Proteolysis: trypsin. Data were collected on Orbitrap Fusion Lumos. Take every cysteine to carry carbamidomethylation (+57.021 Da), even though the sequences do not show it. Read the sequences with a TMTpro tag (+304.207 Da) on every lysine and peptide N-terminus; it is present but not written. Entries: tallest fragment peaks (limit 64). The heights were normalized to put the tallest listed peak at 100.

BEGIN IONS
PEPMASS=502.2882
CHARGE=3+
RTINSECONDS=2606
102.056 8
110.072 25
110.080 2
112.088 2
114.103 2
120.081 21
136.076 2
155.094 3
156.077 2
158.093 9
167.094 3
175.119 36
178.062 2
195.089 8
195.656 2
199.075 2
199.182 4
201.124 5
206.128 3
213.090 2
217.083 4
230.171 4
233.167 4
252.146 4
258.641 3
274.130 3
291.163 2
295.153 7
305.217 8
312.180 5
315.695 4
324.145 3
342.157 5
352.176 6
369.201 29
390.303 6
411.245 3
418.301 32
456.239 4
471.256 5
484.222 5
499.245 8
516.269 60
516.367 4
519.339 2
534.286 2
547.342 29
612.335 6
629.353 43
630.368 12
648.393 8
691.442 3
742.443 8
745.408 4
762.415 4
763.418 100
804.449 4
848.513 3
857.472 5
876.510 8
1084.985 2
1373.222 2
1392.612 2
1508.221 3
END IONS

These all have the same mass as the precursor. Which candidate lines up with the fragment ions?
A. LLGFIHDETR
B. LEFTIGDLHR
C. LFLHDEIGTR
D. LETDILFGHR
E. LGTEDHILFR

LETDILFGHR (D). Match counts for b and y ions: 2 for A, 4 for B, 3 for C, 13 for D and 2 for E.

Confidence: confident
Peak labels:
imm(E)	102.056
imm(H)	110.072
imm(R-NH3)	112.088
imm(F)	120.081
y1-NH3	158.093
int. GH-CO	167.094
y1	175.119
int. GH	195.089
int. TD-H2O	199.075
int. TD	217.083
y4²⁺	258.641
y2-NH3	295.153
cleaved tag	305.217
y2	312.180
int. FGH	342.157
y3-NH3	352.176
y3	369.201
a1	390.303
b1	418.301
y4-NH3	499.245
y4	516.269
b2	547.342
y5-NH3	612.335
y5	629.353
b3	648.393
y6	742.443
b4-H2O	745.408
b4	763.418
a5	848.513
y7	857.472
b5	876.510